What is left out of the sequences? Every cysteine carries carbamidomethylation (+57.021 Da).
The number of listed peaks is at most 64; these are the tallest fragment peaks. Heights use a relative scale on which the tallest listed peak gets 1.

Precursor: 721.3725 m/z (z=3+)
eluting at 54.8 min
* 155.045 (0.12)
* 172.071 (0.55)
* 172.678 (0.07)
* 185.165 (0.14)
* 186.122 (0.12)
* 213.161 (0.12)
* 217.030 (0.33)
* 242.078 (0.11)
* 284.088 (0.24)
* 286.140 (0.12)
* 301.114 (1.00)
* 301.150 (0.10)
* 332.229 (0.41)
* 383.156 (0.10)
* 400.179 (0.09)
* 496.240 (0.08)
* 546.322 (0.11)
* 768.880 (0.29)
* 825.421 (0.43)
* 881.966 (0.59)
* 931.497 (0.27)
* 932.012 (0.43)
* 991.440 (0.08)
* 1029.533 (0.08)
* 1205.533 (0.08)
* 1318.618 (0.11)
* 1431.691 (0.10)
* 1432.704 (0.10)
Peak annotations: 155.05 b2-NH3; 172.07 b2; 186.12 internal-GK; 284.09 b3-NH3; 286.14 internal-GEV; 301.11 b3; 301.15 internal-DGK; 332.23 y3; 383.16 b4-NH3; 400.18 b4; 496.24 b5-NH3; 546.32 y5; 768.88 y13++; 825.42 y14++; 881.97 y15++; 931.50 y16++
Potential peptides:
1. NGEVLLVENTRFEDVDGKK, fairly high
Mods: none; Monoisotopic mass: 2161.1015 Da; Mass error: -2.7 ppm; Backbone bonds with an ion: 7 of 18; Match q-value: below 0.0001; Protein's organism: Streptococcus mutans; Measured neutral mass: 2161.096 Da

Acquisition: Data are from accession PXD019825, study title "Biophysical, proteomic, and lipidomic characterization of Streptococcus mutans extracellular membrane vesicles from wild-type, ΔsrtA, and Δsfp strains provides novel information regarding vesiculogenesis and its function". This one is from Streptococcus mutans serotype C. Peptides were generated by digestion with trypsin. Data were collected on Q Exactive HF.